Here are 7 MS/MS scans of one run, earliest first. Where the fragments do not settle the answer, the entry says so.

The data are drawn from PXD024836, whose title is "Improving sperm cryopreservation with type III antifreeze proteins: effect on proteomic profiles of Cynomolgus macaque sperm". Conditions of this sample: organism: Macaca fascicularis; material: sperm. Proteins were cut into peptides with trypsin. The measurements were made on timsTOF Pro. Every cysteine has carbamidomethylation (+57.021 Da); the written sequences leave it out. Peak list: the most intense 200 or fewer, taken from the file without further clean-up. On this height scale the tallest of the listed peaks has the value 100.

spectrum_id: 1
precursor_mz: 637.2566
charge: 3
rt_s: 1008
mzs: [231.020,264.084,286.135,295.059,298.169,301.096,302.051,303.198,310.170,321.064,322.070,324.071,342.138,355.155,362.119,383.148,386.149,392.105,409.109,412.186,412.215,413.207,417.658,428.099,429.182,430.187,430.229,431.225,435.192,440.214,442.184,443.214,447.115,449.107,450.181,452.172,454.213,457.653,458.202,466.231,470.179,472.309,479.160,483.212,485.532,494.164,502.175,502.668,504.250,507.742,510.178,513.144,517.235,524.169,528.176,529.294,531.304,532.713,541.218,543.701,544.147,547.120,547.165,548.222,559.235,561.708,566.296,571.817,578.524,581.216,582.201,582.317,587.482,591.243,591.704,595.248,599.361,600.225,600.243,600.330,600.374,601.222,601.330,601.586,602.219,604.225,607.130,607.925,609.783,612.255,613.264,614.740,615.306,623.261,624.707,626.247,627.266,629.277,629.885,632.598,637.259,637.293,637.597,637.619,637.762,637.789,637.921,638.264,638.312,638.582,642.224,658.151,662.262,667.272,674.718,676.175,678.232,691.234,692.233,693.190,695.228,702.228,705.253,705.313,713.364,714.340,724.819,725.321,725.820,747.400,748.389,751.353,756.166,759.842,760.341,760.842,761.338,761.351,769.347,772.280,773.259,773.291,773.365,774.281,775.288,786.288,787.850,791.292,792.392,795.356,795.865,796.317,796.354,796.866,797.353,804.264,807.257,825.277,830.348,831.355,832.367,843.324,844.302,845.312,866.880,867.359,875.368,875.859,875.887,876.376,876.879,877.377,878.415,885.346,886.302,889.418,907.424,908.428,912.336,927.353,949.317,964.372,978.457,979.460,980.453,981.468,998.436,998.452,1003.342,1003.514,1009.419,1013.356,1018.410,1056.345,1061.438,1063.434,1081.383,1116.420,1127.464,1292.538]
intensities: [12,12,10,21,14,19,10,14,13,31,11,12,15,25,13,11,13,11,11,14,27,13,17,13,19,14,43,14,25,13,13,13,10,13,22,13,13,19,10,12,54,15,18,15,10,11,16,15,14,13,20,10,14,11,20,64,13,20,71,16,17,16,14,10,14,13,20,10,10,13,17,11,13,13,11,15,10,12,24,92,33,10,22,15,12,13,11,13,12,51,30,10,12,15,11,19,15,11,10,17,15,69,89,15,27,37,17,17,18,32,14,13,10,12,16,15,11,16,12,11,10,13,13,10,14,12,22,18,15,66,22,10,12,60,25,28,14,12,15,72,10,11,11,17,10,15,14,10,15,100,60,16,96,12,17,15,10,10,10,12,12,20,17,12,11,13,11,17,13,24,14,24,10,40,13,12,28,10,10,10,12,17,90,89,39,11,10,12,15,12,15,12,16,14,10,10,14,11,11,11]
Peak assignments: 286.135: internal-VEG, 321.064: b2, 322.070: b2 13C, 392.105: b3, 412.215: y4-18, 413.207: y4-17, 430.229: y4, 454.213: y8^2+, 457.653: b8-18^2+, 470.179: internal-D[Dehydrated]DKE, 502.175: b9^2+, 529.294: y5, 582.201: b10^2+, 582.317: y6-18, 600.330: y6, 601.330: y6 13C, 609.783: y11-17^2+, 637.259: prec^3+, 691.234: b12^2+, 747.400: y7, 759.842: y14^2+, 760.341: y14^2+ 13C, 760.842: y14^2+ 13C2, 761.338: y14^2+ 13C3, 761.351: y14^2+ 13C3, 795.356: y15^2+, 875.368: y16^2+, 889.418: y8-18, 907.424: y8, 908.428: y8 13C, 978.457: y9, 979.460: y9 13C, 1003.342: b9
Interpretation: CCAAD[Dehydrated]DKEACFAVEGPK
Assignment confidence: 0.35
Next best: CCAADD[Dehydrated]KEACFAVEGPK [0.35]; CCAADDKE[Dehydrated]ACFAVEGPK [0.15]

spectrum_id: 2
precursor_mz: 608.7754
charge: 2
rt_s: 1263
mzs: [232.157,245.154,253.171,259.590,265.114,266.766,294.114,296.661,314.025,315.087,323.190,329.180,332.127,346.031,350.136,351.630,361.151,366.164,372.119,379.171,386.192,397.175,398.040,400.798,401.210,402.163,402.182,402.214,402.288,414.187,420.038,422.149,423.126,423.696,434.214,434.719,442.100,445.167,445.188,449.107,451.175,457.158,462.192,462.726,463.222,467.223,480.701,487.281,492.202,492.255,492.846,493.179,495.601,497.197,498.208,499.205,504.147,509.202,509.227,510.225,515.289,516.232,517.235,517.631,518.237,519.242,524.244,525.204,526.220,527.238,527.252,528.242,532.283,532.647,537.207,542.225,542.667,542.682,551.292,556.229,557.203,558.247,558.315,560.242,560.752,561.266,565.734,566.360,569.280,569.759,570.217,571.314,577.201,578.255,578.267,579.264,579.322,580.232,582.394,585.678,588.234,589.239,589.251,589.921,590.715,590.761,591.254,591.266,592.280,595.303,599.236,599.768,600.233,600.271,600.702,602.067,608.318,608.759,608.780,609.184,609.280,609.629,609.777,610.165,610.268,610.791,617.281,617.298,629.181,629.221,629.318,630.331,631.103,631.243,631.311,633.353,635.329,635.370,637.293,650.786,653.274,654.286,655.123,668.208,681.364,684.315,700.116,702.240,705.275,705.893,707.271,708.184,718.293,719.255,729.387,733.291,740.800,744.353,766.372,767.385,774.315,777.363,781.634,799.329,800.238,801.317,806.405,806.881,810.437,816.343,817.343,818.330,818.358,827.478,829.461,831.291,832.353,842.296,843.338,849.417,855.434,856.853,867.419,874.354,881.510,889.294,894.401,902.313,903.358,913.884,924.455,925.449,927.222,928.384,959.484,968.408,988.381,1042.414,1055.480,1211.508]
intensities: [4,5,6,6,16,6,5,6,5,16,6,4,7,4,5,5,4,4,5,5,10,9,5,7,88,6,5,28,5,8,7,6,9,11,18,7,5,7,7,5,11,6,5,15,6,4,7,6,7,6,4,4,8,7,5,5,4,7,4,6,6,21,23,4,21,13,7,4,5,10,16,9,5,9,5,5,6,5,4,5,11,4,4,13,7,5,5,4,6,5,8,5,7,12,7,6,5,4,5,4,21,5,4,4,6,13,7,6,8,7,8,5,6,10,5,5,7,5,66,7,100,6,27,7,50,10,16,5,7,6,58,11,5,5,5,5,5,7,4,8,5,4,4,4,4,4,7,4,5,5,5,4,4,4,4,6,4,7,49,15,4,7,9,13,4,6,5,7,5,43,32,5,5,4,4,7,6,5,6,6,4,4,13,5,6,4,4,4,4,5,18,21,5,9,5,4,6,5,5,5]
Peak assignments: 265.114: a2, 332.127: b3-18, 350.136: b3, 401.210: y3, 402.214: y3 13C, 434.214: y7^2+, 434.719: y7^2+ 13C, 451.175: b4, 462.726: y8^2+, 463.222: internal-HLDP, 499.205: y4-17, 516.232: y4, 527.252: y9^2+, 560.242: a5, 570.217: b5-18, 588.234: b5, 589.239: b5 13C, 599.768: prec-18^2+, 600.271: prec-17^2+, 608.780: prec^2+, 629.318: y5, 766.372: y6, 816.343: b7, 817.343: b7 13C, 849.417: y7-18, 867.419: y7, 924.455: y8
Interpretation: YEGTHLDPER
Assignment confidence: 0.99

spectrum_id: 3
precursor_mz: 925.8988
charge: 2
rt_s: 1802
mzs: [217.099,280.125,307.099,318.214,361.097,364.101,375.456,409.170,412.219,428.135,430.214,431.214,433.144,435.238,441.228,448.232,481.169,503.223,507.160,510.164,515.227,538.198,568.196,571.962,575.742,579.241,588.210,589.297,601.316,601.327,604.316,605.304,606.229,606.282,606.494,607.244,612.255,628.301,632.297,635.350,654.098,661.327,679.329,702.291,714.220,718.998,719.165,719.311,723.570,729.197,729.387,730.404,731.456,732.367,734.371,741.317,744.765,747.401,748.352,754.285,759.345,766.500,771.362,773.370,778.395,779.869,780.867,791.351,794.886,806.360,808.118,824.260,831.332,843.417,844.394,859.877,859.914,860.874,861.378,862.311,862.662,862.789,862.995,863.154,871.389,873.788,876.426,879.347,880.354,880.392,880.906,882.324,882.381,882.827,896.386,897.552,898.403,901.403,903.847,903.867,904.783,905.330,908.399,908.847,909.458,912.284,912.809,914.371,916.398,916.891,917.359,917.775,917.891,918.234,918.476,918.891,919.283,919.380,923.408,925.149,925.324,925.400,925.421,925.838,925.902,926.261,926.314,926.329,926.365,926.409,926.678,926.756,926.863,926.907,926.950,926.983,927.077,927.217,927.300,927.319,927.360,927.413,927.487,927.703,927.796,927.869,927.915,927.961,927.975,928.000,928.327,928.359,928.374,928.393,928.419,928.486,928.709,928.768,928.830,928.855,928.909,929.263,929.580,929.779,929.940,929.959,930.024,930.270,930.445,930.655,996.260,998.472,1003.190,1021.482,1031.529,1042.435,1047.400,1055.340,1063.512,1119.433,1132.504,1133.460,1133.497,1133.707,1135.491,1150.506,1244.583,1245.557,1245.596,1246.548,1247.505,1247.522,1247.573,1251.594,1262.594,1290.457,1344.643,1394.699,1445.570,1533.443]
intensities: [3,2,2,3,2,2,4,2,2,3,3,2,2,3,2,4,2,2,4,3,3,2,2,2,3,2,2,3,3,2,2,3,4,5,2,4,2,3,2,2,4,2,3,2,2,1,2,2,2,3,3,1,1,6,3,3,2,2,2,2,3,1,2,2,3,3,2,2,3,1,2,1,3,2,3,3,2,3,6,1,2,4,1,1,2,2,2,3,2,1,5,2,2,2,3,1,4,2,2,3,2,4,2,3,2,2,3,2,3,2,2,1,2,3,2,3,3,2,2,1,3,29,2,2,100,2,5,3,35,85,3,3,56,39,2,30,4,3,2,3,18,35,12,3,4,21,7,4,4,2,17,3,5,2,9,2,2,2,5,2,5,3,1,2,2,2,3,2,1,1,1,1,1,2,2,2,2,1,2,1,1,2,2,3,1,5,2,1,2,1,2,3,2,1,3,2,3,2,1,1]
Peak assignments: 361.097: b3-18, 448.232: y3, 507.160: b4, 604.316: y5, 606.229: b5, 702.291: b6-17, 719.311: b6, 771.362: y13-18^2+, 844.394: y7, 862.311: b7-17, 879.347: b7, 880.354: b7 13C, 925.902: prec^2+, 1119.433: b9-17, 1245.557: y10, 1247.505: b10, 1344.643: y11
Interpretation: MCSQVLCQEQ[Ammonia-loss]GVCIR
Assignment confidence: 0.20
Next best: MCSQVLCQ[Ammonia-loss]EQGVCIR [0.10]

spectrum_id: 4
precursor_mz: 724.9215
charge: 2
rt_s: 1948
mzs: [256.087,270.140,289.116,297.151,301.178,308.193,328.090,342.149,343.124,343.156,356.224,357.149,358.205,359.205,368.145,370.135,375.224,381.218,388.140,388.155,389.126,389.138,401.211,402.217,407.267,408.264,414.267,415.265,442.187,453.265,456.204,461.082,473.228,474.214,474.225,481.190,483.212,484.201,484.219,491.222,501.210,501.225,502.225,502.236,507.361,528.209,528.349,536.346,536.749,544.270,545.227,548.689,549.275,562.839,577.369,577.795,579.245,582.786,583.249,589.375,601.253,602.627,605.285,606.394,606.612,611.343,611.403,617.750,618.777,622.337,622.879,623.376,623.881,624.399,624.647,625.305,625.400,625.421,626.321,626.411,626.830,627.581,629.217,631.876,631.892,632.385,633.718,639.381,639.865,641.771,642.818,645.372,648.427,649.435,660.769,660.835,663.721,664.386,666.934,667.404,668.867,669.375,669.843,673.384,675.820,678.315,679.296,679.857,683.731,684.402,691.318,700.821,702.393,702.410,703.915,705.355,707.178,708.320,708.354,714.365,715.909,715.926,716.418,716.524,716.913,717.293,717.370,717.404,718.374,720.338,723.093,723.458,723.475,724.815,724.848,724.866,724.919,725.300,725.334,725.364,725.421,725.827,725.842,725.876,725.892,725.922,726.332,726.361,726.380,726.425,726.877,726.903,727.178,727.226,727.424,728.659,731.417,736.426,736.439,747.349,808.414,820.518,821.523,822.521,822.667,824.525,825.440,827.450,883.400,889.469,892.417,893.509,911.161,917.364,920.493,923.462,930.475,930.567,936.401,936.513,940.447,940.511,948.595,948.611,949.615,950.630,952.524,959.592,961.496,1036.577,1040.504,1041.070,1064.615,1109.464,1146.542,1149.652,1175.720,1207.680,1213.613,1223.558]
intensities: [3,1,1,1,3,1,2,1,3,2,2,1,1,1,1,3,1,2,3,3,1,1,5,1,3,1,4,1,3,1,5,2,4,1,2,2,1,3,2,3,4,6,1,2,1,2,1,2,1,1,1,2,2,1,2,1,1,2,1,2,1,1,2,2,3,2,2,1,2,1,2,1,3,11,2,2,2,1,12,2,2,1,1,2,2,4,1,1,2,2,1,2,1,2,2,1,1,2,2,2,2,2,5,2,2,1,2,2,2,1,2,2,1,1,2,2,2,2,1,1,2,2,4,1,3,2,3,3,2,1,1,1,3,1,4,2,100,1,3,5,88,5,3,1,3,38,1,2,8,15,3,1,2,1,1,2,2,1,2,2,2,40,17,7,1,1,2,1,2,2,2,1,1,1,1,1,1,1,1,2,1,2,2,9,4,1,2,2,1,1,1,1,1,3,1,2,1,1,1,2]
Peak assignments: 256.087: b3-18, 356.224: internal-NLK, 370.135: b4-18, 388.140: b4, 414.267: y4, 473.228: a5, 483.212: b5-18, 484.201: b5-17, 501.225: b5, 502.225: b5 13C, 622.879: y12-18^2+, 623.376: y12-18^2+ 13C, 624.399: y6, 625.400: y6 13C, 631.892: y12^2+, 667.404: y13^2+, 708.354: b7-18, 715.909: prec-18^2+, 724.919: prec^2+, 808.414: b8-17, 820.518: y8, 821.523: y8 13C, 822.521: y8 13C2, 825.440: b8, 948.611: y9, 949.615: y9 13C
Interpretation: N[Deamidated]ASNLKPVPLIGPK
Assignment confidence: 0.95

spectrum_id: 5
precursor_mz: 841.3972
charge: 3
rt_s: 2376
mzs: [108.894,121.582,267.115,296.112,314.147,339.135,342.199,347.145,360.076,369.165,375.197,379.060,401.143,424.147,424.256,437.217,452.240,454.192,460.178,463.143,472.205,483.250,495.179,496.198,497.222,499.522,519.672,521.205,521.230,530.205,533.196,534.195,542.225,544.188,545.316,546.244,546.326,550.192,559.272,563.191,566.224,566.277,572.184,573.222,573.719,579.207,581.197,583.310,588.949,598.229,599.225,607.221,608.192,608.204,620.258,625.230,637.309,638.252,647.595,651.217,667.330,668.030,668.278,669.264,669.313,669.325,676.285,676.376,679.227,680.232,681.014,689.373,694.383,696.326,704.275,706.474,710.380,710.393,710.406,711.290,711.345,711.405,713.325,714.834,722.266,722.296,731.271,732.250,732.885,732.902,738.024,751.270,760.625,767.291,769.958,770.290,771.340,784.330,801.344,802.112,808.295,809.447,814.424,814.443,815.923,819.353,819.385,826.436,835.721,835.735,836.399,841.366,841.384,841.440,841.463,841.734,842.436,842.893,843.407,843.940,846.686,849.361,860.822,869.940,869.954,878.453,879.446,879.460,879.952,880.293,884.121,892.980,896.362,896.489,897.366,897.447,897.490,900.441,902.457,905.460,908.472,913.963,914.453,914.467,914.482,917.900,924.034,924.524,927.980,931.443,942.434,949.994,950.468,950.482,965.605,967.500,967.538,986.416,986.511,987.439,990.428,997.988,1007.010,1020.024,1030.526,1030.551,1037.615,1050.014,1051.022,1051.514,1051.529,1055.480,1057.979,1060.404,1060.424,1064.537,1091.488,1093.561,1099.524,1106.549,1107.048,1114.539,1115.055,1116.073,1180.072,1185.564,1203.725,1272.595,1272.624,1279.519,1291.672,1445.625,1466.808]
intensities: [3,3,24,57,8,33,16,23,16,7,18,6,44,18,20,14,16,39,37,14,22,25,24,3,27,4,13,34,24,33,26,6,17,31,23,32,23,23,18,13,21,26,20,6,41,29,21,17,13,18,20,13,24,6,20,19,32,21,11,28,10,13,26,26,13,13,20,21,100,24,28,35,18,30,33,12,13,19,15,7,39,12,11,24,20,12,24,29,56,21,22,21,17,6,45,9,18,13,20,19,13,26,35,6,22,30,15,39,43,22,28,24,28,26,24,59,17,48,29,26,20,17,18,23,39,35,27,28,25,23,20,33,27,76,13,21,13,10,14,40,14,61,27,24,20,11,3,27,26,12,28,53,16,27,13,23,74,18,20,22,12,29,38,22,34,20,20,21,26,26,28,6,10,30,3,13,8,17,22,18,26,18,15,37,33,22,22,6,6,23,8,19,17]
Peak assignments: none
Interpretation: no confident match

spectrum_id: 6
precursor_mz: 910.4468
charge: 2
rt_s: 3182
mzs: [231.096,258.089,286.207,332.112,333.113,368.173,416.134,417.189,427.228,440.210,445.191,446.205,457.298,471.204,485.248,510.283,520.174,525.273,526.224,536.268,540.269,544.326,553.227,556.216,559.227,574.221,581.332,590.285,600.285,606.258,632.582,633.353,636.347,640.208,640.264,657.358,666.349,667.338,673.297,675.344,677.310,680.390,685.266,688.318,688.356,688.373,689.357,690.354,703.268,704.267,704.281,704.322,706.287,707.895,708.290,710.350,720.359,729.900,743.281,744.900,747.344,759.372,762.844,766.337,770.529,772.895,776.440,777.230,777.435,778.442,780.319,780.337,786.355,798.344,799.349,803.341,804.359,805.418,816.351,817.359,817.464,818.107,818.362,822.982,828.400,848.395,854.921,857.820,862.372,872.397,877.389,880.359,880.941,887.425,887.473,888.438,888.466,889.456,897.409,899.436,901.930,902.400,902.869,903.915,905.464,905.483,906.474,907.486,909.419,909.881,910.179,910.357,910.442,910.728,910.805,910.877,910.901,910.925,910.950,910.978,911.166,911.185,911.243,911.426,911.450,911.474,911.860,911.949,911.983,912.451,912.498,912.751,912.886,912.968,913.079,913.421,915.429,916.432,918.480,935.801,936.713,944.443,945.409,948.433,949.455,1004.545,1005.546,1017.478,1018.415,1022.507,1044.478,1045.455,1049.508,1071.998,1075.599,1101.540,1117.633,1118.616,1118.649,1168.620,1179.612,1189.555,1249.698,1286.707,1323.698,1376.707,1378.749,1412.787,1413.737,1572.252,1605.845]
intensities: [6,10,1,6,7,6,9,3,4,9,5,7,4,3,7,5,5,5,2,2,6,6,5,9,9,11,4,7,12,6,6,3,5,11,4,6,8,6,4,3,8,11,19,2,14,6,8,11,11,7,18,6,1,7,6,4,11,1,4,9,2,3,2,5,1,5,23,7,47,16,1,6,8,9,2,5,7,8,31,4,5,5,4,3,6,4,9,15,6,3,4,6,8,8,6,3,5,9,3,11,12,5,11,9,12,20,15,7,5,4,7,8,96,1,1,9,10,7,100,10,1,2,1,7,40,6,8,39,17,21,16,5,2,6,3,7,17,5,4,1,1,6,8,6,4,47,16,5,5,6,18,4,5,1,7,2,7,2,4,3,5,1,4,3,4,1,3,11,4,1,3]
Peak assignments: 332.112: b3, 445.191: b4, 556.216: b5-18, 685.266: b6-18, 688.373: y13^2+, 703.268: b6, 704.267: b6 13C, 744.900: y14^2+, 776.440: y8, 798.344: b7-18, 799.349: b7-18 13C, 816.351: b7, 817.359: b7 13C, 818.362: b7 13C2, 828.400: b16-18^2+, 887.473: y9-18, 897.409: b8-18, 901.930: prec-17^2+, 905.483: y9, 915.429: b8, 916.432: b8 13C, 1004.545: y10, 1005.546: y10 13C, 1044.478: b9, 1117.633: y11
Interpretation: SEDIEELVEPVAAHGPK
Assignment confidence: 0.65

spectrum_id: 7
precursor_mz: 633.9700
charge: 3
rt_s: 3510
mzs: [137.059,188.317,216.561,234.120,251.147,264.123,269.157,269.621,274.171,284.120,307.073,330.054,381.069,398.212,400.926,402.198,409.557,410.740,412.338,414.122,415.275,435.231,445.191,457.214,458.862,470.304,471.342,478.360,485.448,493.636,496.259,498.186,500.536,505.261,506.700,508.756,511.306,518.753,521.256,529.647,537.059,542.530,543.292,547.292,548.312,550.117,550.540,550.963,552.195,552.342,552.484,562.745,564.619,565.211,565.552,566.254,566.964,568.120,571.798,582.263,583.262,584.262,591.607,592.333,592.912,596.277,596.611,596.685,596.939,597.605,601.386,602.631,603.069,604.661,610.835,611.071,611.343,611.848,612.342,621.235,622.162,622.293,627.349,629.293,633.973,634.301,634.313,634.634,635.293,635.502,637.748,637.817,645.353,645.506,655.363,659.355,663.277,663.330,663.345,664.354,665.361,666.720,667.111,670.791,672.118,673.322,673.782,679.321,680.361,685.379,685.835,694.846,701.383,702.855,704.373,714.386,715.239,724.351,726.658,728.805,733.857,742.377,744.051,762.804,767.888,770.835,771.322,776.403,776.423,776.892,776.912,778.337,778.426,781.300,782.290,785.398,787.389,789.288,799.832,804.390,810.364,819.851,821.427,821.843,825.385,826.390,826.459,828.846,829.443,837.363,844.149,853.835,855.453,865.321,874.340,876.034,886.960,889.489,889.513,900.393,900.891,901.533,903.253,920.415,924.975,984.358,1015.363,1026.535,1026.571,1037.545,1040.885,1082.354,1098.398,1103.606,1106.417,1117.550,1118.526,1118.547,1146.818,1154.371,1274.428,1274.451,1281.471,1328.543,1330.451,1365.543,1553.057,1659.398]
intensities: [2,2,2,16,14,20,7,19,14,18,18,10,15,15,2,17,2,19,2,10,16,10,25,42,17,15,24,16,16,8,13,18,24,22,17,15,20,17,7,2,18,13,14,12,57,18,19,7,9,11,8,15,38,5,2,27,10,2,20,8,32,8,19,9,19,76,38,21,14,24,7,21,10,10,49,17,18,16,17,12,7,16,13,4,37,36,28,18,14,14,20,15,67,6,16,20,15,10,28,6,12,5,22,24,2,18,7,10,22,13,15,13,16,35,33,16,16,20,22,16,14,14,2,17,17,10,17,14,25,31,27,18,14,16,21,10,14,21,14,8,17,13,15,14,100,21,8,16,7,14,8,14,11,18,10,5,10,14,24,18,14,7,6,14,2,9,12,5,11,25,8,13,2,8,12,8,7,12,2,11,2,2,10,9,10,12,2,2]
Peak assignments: 251.147: b2, 398.212: b3, 435.231: y3, 457.214: b8-98^2+, 505.261: internal-LDIY, 548.312: y4, 562.745: b9^2+, 582.263: b5-98, 596.277: y14^3+, 596.611: y14^3+ 13C, 610.835: y10^2+, 633.973: prec^3+, 634.313: prec^3+ 13C, 645.353: y11-98^2+, 663.345: y5, 664.354: y5 13C, 679.321: b6-98, 685.835: y11-17^2+, 702.855: y12-98^2+, 776.403: y13-98^2+, 776.423: y6, 825.385: y13^2+, 874.340: b7, 889.513: y7, 1026.571: y8
Interpretation: LHFDS[Phospho]PPHLLDIYPR
Assignment confidence: 0.98